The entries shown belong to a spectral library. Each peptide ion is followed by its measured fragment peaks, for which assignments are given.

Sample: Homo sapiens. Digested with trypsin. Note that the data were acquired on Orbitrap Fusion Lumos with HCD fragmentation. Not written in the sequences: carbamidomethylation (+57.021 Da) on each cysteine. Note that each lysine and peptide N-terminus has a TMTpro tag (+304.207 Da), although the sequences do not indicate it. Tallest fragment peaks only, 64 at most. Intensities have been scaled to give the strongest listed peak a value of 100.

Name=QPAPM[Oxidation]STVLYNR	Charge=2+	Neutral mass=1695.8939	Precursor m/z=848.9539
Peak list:
[175.12,3] = y1
[178.24,3]
[230.17,3]
[248.19,1]
[304.23,1]
[305.21,5] = intact tag
[322.24,3]
[405.28,13] = a1
[432.27,2]
[433.27,45] = b1
[435.20,2] = y3-NH3
[503.34,1]
[548.78,2] = y9²⁺
[565.31,2] = y4
[573.37,4] = a3
[601.36,11] = b3
[664.38,2] = y5
[765.42,3] = y6
[773.39,1]
[794.94,3]
[807.95,1]
[808.44,4]
[816.45,1]
[816.95,100] = prec-CH4SO²⁺
[839.95,1] = prec-H2O²⁺
[841.44,3]
[852.46,3] = y7
[860.42,3]
[963.49,1]
[1004.51,7]
[1032.55,13] = y9-CH4SO
[1068.60,1] = b8-CH4SO
[1096.54,3] = y9
[1103.58,2] = y10-CH4SO
[1173.61,1]
[1181.68,2] = b9-CH4SO
[1182.63,2]
[1183.61,3]
[1200.63,57] = y11-CH4SO
[1264.63,18] = y11
[1328.69,1]
[1403.74,3]
[1433.75,1]
[1457.76,1]
[1458.75,1]
[1459.76,2]
[1460.76,3]
[1471.76,7]
[1472.76,10]
[1474.77,6]
[1475.77,12]
[1477.78,20]
[1524.75,1]
[1526.76,1]
[1535.76,2]
[1538.77,2]
[1539.77,4]
[1541.78,5]
//
Confidence in the match: almost certain, 99%

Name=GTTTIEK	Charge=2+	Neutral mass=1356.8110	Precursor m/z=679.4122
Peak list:
[178.24,5]
[178.25,4]
[230.17,33]
[232.18,6]
[233.18,10]
[248.19,4]
[305.21,20] = intact tag
[362.24,9] = b1
[388.29,7]
[433.27,4]
[451.32,37] = y1
[463.28,10] = b2
[532.34,6]
[560.36,5]
[562.35,4] = y2-H2O
[564.33,13] = b3
[577.37,5]
[578.37,10]
[580.36,28] = y2
[592.85,16]
[615.37,4]
[624.85,7]
[625.85,15]
[638.88,11]
[646.40,7]
[647.37,16] = b4-H2O
[647.40,21]
[651.42,7]
[657.40,7]
[657.74,8]
[658.07,6]
[661.41,14]
[665.38,21] = b4
[670.40,13] = prec-H2O²⁺
[670.88,5]
[693.45,13] = y3
[750.47,4] = a5
[760.45,8] = b5-H2O
[778.46,25] = b5
[794.49,9] = y4
[895.54,12] = y5
[907.50,32] = b6
[908.04,4]
[925.51,5]
[996.59,9] = y6
[1025.56,4]
[1027.57,5]
[1053.61,10]
[1125.64,7]
[1128.65,18]
[1133.61,4]
[1134.62,6]
[1137.66,6]
[1139.64,5]
[1157.67,4]
[1178.67,5]
[1179.66,8]
[1183.67,8]
[1184.68,11]
[1196.68,57]
[1197.68,65]
[1200.69,53]
[1201.69,83]
[1202.69,100]
//
Confidence in the match: almost certain, 99%

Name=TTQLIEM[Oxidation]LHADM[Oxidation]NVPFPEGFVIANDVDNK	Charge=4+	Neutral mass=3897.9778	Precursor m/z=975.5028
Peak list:
[120.08,5] = Imm-F
[199.11,5] = PE-CO internal
[217.13,6] = PF-CO internal
[227.10,12] = PE internal
[245.13,5] = PF internal
[284.12,25] = PEG internal
[301.11,4] = AND internal
[305.21,6] = intact tag
[388.29,7]
[403.20,19]
[431.19,11] = FPEG internal
[451.32,15] = y1
[471.22,5] = PFPE internal
[502.27,6]
[528.25,5] = PFPEG internal
[530.26,10] = PEGFV internal
[565.36,23] = y2
[635.37,5] = b3
[643.35,3] = PEGFVI internal
[647.32,6]
[663.36,4] = y3-NH3
[675.31,7] = PFPEGF internal
[680.39,37] = y3
[729.90,4] = b10²⁺
[748.45,6] = b4
[774.38,6]
[779.46,16] = y4
[787.41,6] = b11²⁺
[860.93,5] = b12²⁺
[861.54,6] = b5
[885.95,11]
[894.48,11] = y5
[903.49,4]
[917.95,27] = b13²⁺
[921.49,7]
[935.49,24]
[935.99,32]
[953.49,14]
[953.99,18]
[958.49,4] = b14-H2O²⁺
[958.98,6] = b14-NH3²⁺
[967.49,70] = b14²⁺
[967.99,100] = b14²⁺+i
[990.58,4] = b6
[991.50,6] = y6-NH3
[1008.53,22] = y6
[1016.52,4]
[1043.55,3]
[1044.05,5]
[1057.55,9]
[1058.05,15]
[1062.54,7] = y7-NH3
[1075.55,6]
[1076.05,11]
[1079.56,21] = y7
[1081.04,4] = b16-NH3²⁺
[1089.55,28] = b16²⁺
[1090.05,54] = b16²⁺+i
[1175.62,4] = y8-NH3
[1192.65,12] = y8
[1231.61,5]
[1250.70,4] = b8
[1294.69,4]
[1305.14,5]
//
Confidence in the match: almost certain, 99%